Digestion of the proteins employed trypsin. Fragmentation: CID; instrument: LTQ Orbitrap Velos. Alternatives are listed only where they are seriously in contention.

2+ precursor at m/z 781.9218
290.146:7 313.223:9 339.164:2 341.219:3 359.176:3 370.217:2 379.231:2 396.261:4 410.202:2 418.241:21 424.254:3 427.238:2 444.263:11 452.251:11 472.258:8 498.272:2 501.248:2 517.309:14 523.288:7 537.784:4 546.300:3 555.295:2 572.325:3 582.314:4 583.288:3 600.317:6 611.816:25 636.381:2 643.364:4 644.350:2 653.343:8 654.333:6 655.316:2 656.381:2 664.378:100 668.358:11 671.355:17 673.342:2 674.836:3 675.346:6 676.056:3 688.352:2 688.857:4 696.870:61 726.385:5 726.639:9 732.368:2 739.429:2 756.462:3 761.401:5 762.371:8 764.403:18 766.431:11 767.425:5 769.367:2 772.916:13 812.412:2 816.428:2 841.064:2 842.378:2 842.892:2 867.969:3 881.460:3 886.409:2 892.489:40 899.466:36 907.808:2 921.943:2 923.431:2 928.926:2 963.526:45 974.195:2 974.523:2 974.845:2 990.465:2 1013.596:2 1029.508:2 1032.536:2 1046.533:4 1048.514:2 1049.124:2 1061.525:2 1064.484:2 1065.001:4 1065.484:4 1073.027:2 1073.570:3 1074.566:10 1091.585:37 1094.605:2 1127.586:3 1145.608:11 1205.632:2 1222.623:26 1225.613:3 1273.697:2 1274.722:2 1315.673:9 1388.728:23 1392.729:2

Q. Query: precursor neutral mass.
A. Take the m/z, subtract 1.00728, multiply what remains by 2, and you get 1561.829 Da.

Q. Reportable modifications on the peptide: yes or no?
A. Modifications to report: none.

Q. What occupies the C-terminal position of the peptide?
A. Residue: arginine (R).

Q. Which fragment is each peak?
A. 290.146 -> y2 +DR; 418.241 -> y3 +K; 517.309 -> y4 +V; 664.378 -> y5 +F; 892.489 -> y7 +ID; 963.526 -> y8 +A; 1091.585 -> y9 +Q; 546.300 -> y9(2+); 1222.623 -> y10 +M; 611.816 -> y10(2+); 668.358 -> y11(2+) +L; 1392.729 -> y12 +G; 696.870 -> y12(2+); 341.219 -> b4; 472.258 -> b5 +M; 600.317 -> b6 +Q; 671.355 -> b7 +A; 899.466 -> b9 +ID; 1046.533 -> b10 +F; 1145.608 -> b11 +V; 1273.697 -> b12 +K; 1388.728 -> b13 +D; 761.401 -> y6-H2O; 762.371 -> y6-NH3; 1073.570 -> y9-H2O; 1074.566 -> y9-NH3; 537.784 -> y9-NH3(2+); 688.352 -> y12-NH3(2+); 583.288 -> b6-NH3; 653.343 -> b7-H2O; 654.333 -> b7-NH3; 766.431 -> b8-H2O; 881.460 -> b9-H2O; 1029.508 -> b10-NH3; 1127.586 -> b11-H2O; 313.223 -> a4; 444.263 -> a5; 572.325 -> a6; 643.364 -> a7; 772.916 -> parent-H2O(2+)

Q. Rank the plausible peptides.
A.
1) GIGLMQAIDFVKDR	confident, 99%

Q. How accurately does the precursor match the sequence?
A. That is an error of +0.3 ppm, since the calculated m/z is 781.9216.

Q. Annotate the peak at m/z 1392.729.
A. Ion y12 is the peak at m/z 1392.729: the last 12 residues (GLMQAIDFVKDR), charge 1+.

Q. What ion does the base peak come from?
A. Ion y5 is the peak at m/z 664.378: the last 5 residues (FVKDR), charge 1+.